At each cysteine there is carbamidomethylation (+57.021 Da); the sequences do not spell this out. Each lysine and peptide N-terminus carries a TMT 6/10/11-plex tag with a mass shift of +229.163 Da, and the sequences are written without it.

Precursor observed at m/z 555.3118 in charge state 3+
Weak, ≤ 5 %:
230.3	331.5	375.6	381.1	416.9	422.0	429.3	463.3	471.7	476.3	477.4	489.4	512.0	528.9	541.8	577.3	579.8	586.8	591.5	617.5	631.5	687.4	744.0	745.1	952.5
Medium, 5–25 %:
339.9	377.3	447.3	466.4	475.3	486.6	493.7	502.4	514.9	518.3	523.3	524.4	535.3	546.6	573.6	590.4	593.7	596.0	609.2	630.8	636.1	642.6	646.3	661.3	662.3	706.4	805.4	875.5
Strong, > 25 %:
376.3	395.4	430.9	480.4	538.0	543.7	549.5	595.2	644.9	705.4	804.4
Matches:
- FFHQAVDDVK 99%
Precursor mass error: +0.0 ppm; Share of listed intensity explained: 64%; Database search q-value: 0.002
Interpreted peaks: y1 = 376.3, y2 = 475.3, y3 = 590.4, y4 = 705.4, y5 = 804.4, y6 = 875.5, y7++ = 502.4, b3 = 661.3, b4++ = 395.4, b5++ = 430.9, b6++ = 480.4, b7++ = 538.0, b8++ = 595.2, y4-H2O = 687.4, y7-NH3++ or y7-H2O++ = 493.7, p-H2O+++ = 549.5, y2 13C = 476.3, y3 13C = 591.5, b3 13C = 662.3, y4 13C = 706.4, y5 13C = 805.4

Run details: Sample source (organism): Homo sapiens. Doxycycline-induced AT1R-APEX cells, biotin-phenol/H2O2 labeling, TCA precipitation, streptavidin enrichment, LysC/trypsin on-bead digestion, SL-TMT labeling and pooling, Sep-Pak C18; Orbitrap Fusion / Fusion Lumos LC-MS/MS. Sample details: material: cells (streptavidin-enriched proximity-labeled proteins); genotype: doxycycline-inducible AT1R-APEX overexpression; extract: biotin-streptavidin enrichment; method: TMT multiplexed labeling, Orbitrap. Enzymatic digestion was performed using trypsin. Ions fragmented via CID. Fragments were measured at unit resolution, so match them within 0.5 m/z.